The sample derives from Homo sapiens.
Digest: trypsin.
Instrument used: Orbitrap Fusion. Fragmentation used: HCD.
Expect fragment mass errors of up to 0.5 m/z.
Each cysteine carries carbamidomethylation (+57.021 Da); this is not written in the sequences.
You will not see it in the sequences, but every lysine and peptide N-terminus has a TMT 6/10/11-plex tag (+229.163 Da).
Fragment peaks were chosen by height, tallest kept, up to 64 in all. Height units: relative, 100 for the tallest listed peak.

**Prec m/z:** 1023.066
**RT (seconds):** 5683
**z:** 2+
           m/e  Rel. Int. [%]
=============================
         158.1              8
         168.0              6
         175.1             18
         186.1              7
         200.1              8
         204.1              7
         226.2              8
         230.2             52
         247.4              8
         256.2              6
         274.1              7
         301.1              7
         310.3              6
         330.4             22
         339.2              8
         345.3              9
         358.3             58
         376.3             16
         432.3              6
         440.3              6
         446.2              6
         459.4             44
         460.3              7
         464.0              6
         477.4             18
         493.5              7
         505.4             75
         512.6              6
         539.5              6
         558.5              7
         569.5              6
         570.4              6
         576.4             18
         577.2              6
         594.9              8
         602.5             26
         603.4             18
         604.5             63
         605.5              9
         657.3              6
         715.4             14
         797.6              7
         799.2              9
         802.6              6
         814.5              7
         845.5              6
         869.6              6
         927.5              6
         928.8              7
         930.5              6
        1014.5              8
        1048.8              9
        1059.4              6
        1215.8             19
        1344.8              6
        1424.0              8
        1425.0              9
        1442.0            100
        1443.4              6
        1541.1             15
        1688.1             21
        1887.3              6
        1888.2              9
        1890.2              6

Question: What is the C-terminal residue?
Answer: R, that is, arginine.

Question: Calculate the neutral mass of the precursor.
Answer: Result 2044.117 Da; calc: (m/z − 1.00728) × 2.

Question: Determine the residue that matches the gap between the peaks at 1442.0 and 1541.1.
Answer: Peak-to-peak difference 99.1; matches valine (V), residue mass 99.1.

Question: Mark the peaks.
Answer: 175.1: y1 +R; 345.3: y3 +GL; 459.4: y4 +N; 1215.8: y11; 1344.8: y12 +E; 1442.0: y13 +P; 1541.1: y14 +V; 1688.1: y15 +F; 358.3: b1 +Q; 505.4: b2 +F; 604.5: b3 +V; 158.1: y1-NH3; 869.6: y8-H2O; 330.4: a1; 477.4: a2; 576.4: a3; 802.6: a5; 460.3: y4 M+1; 605.5: b3 M+1

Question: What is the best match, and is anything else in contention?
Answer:
1. QFVPETQVSLLDNGLR (almost certain, 99%)

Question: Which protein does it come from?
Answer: Cytochrome b-c1 complex subunit 1, mitochondrial (UQCRC1, P31930), residues 43 to 58.

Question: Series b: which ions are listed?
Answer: b1, b2 and b3.